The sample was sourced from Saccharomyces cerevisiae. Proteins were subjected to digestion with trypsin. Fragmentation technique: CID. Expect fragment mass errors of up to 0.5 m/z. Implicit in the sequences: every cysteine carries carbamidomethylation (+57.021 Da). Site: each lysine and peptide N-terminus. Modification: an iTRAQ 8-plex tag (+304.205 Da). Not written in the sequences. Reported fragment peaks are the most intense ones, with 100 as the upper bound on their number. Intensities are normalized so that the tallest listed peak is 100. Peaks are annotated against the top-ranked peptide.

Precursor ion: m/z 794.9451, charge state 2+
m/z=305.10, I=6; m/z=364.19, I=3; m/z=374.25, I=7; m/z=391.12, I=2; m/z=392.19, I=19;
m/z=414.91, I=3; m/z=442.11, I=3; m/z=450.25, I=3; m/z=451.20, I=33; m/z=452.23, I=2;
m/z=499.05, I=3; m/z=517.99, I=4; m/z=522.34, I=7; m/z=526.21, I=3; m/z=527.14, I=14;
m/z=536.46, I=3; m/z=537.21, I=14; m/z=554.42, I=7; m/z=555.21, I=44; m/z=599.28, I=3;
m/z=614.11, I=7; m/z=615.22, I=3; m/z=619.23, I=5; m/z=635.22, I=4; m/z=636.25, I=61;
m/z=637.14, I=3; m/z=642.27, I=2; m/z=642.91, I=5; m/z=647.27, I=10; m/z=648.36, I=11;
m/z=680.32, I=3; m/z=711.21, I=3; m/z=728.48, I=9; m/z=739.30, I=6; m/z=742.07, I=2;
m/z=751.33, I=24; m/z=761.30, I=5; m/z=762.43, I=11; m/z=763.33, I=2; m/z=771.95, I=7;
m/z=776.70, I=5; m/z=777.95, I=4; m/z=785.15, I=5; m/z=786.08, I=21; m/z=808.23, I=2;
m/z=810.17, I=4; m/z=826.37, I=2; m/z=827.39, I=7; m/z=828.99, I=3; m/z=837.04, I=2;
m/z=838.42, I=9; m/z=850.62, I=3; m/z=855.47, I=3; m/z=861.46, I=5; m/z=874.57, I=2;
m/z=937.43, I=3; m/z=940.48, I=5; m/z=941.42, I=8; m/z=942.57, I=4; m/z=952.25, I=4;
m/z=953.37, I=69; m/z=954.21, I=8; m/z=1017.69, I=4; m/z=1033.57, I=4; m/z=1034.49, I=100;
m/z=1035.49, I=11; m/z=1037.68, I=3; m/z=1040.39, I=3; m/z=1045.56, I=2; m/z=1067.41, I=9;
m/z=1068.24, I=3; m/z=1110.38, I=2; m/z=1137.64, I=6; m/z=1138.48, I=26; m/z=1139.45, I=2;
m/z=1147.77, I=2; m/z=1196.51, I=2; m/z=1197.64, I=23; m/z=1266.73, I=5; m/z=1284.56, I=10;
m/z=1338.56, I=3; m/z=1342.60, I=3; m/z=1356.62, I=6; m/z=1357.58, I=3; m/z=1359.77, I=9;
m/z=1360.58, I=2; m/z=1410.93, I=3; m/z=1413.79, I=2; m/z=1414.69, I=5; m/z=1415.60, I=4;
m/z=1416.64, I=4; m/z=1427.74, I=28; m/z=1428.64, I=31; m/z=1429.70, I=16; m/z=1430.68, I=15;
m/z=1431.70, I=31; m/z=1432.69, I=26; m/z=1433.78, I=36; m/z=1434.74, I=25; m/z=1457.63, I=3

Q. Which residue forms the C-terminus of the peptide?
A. Lysine, symbol K.

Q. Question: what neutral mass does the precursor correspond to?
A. 1587.876 Da, found by subtracting 1.00728 from the m/z and multiplying the difference by 2.

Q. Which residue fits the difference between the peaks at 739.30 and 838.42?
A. Taking the difference yields 99.12, in agreement with valine (V), residue mass 99.07.

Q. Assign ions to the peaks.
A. a1 (364.19); b1 (392.19); y1 (451.20); y1 isotope (452.23); y2 (522.34); a2 (527.14); b2-18 (537.21); b2 (555.21); y8^2 (599.28); y3 (636.25); y3 isotope (637.14); b4 (739.30); y4 (751.33); precursor-18^2 (786.08); b5 (838.42); y6 (937.43); b6 (953.37); b6 isotope (954.21); y7 (1034.49); y7 isotope (1035.49); b7 (1067.41); b7 isotope (1068.24); b8 (1138.48); b8 isotope (1139.45); y8 (1197.64)

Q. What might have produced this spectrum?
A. SYPSVDNAK, 99%

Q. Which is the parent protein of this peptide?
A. Glucan 1,3-beta-glucosidase (BGL2, P15703), residues 246 to 254.

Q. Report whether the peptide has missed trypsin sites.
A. None.